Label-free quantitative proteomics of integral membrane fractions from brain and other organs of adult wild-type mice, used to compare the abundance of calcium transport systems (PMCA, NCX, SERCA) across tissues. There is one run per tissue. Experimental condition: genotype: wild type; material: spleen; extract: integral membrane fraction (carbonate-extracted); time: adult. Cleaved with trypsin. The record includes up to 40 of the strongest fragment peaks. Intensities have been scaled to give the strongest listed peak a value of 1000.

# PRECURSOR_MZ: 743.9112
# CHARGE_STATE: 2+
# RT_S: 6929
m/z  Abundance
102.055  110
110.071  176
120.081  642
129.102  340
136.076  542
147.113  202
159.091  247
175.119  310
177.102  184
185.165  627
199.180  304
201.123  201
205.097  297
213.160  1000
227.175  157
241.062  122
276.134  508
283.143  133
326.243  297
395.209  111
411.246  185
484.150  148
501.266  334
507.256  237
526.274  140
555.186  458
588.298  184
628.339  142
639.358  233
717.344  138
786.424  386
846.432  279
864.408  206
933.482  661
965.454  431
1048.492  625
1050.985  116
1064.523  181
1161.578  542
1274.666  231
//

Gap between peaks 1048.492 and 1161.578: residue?
A difference of 113.086 is observed; it matches leucine or isoleucine (L/I), residue mass 113.084.

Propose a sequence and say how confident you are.
VLIIDSPEISSWK
Chance of being right: 0.99

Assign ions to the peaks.
102.055 -> imm E; 129.102 -> y_1-H2O; 147.113 -> y_1; 159.091 -> imm W; 185.165 -> a_2; 199.180 -> internal LI-CO; 201.123 -> internal IS; 213.160 -> b_2; 227.175 -> internal LI; 326.243 -> b_3; 507.256 -> y_4; 846.432 -> y_7; 1048.492 -> y_9; 1161.578 -> y_10; 1274.666 -> y_11

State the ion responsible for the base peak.
m/z: 213.160 | Ion: b_2 | Description: the first 2 residues (VL), charge 1+